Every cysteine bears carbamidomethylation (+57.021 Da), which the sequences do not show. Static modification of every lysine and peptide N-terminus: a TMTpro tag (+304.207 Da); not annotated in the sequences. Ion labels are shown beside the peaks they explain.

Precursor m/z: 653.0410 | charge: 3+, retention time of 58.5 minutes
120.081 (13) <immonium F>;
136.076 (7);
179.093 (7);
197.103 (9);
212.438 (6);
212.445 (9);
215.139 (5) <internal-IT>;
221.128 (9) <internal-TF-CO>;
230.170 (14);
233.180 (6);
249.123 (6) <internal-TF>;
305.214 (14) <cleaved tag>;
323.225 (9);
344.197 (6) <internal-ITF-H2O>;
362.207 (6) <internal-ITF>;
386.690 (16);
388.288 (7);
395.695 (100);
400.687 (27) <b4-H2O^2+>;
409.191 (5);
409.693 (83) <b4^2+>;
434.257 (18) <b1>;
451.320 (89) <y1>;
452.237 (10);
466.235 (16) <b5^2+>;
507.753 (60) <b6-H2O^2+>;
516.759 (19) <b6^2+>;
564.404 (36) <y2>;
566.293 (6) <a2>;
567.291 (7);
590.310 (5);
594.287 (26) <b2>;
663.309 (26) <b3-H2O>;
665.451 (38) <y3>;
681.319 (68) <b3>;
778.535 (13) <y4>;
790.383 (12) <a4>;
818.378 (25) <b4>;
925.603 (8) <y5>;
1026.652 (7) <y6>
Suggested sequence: ECSHITFLTIK
Match probability: 0.99
PTMs: only the fixed ones; Molecular formula: C76[13C]14H147N17[15N]4O24S; Calculated monoisotopic mass: 1956.1000 Da; Error: +0.6 ppm; Backbone bonds with an ion: 10 of 10; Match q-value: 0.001; Protein: Carboxypeptidase (Ctsa, A6JXC2); Organism: Rattus norvegicus

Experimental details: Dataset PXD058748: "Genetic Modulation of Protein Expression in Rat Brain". The analysed material came from Rattus norvegicus. The sample: material: whole brain. Enzyme: trypsin. Mass spectrometer: Orbitrap Fusion. Fragmentation method: HCD.